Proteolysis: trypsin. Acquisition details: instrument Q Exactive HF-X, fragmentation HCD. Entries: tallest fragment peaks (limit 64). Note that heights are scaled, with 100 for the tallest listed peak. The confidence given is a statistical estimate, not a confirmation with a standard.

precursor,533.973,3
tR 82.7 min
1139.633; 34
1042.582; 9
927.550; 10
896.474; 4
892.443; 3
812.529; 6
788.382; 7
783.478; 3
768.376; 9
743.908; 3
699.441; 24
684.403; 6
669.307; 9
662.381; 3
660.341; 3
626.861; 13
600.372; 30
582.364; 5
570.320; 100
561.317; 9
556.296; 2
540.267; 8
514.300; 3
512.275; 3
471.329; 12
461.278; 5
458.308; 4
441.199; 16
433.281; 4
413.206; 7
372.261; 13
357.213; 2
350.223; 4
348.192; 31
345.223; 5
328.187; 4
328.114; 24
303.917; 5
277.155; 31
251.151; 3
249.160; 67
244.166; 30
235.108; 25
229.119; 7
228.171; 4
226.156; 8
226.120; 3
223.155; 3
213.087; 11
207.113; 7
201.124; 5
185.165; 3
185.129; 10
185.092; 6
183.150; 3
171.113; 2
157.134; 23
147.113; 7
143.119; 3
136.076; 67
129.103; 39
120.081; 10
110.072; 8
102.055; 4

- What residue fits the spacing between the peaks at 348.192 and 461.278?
  Observed difference: 113.086. Matching residue: leucine or isoleucine (L/I). Residue mass: 113.084.

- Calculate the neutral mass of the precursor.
  First m/z − 1.00728, then × 3: 1598.897 Da.

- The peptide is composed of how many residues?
  14 residues.

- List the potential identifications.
  IYALPDDLVEVKPK
Confidence: confident

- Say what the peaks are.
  {"Imm-E": 102.06, "y1-18": 129.10, "Imm-Y": 136.08, "y1": 147.11, "int. AL-28": 157.13, "int. PD-28": 185.09, "int. AL": 185.13, "int. DL-28": 201.12, "int. YA-28": 207.11, "int. PD": 213.09, "y2-18": 226.16, "int. VK": 228.17, "int. DL": 229.12, "int. YA": 235.11, "y2": 244.17, "a2": 249.16, "b2": 277.16, "int. PDD": 328.11, "int. DLV": 328.19, "b3": 348.19, "y6^2+": 350.22, "int. EVK": 357.21, "y3": 372.26, "a4": 433.28, "int. LPDD": 441.20, "b4": 461.28, "y4": 471.33, "int. PDDLV": 540.27, "y10-18^2+": 561.32, "y10^2+": 570.32, "y5-18": 582.36, "y5": 600.37, "y11^2+": 626.86, "y12^2+": 662.38, "int. PDDLVE": 669.31, "y6": 699.44, "y13^2+": 743.91, "b7": 788.38, "y7": 812.53, "y8": 927.55, "y9": 1042.58, "y10": 1139.63}